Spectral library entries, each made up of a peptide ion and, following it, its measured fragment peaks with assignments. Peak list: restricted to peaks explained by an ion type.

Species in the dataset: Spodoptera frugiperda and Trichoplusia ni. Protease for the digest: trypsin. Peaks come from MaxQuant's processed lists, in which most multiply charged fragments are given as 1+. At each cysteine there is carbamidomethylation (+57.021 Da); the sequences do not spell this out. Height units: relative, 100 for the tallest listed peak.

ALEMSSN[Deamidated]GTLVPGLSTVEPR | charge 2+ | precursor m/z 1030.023
x=157.134 y=4 "a2"
x=185.129 y=7 "b2"
x=243.133 y=1 "internal LE"
x=272.172 y=13 "y2"
x=314.171 y=9 "b3"
x=401.210 y=2 "y3"
x=445.212 y=1 "b4"
x=532.245 y=1 "b5"
x=601.333 y=1 "y5"
x=688.364 y=5 "y6"
x=801.446 y=1 "y7"
x=874.364 y=2 "b9-H2O"
x=892.378 y=1 "b9"
x=937.506 y=1 "y9-H2O"
x=955.521 y=100 "y9"
x=987.448 y=3 "b10-H2O"
x=1054.590 y=14 "y10"
x=1167.676 y=10 "y11"
x=1268.711 y=5 "y12"
x=1325.748 y=12 "y13"
x=1440.772 y=8 "y14"
x=1527.798 y=12 "y15"
x=1596.818 y=1 "y16-H2O"
x=1614.830 y=12 "y16"
x=1745.872 y=3 "y17"
Assignment confidence: 0.99

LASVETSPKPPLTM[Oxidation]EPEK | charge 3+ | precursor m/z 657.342
x=129.102 y=10 "y1-H2O"
x=147.113 y=11 "y1"
x=157.133 y=37 "a2"
x=185.128 y=41 "b2"
x=187.107 y=10 "y3²⁺"
x=226.155 y=56 "internal PK"
x=254.150 y=12 "b3-H2O"
x=373.208 y=28 "y3"
x=529.266 y=42 "y9²⁺"
x=641.848 y=14 "y11²⁺"
x=685.353 y=13 "y12²⁺"
x=960.454 y=12 "y8"
x=993.518 y=18 "b10-NH3"
x=1057.516 y=100 "y9"
x=1282.682 y=11 "y11"
x=1599.795 y=61 "y14"
x=1785.906 y=98 "y16"
x=1856.925 y=28 "y17"
Assignment confidence: 0.95